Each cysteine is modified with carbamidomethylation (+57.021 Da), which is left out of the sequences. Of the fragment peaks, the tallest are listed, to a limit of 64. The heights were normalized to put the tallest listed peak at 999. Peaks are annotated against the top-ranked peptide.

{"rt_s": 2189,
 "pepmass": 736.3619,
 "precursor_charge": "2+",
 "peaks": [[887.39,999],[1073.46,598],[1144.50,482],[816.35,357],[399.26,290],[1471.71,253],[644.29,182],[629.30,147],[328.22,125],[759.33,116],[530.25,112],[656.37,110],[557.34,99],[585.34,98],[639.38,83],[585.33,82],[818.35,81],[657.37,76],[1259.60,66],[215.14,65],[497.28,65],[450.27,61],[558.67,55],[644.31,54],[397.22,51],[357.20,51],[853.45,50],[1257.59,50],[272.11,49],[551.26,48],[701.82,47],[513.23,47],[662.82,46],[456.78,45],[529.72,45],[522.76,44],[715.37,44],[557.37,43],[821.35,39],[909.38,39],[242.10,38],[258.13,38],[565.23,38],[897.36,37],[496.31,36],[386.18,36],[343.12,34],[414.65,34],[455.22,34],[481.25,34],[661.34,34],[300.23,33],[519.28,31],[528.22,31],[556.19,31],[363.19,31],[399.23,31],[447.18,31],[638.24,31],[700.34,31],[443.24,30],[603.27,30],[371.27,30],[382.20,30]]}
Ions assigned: 530.25 (y4+); 644.29 (y5+); 759.33 (y6+); 816.35 (y7+); 887.39 (y8+); 1073.46 (y9+); 1144.50 (y10+); 1257.59 (y11+); 629.30 (y11++); 215.14 (b2+); 328.22 (b3+); 399.26 (b4+); 585.34 (b5+); 656.37 (b6+); 513.23 (y4-NH3+); 528.22 (y9-H2O++); 300.23 (a3+); 371.27 (a4+); 557.34 (a5+); 1471.71 (parent+); 386.18 (internal AWAG)
Ranking:
1. TLLAWAGDNPERE	very strong, 99%
Formula: C64H98N18O22; Calculated monoisotopic mass: 1470.7103 Da; Bonds covered: 8 of 12; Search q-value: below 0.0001; Protein match: GTP cyclohydrolase 1 (folE, Q9AAY3); Protein positions: 38-50; Precursor neutral mass: 1470.709 Da; Termini: one end was not made by the enzyme

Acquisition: The analysed material came from Caulobacter vibrioides NA1000. Conditions of this sample: strain: NA1000; medium: PYE. Proteolytic enzyme: trypsin. Acquisition was done on timsTOF Pro.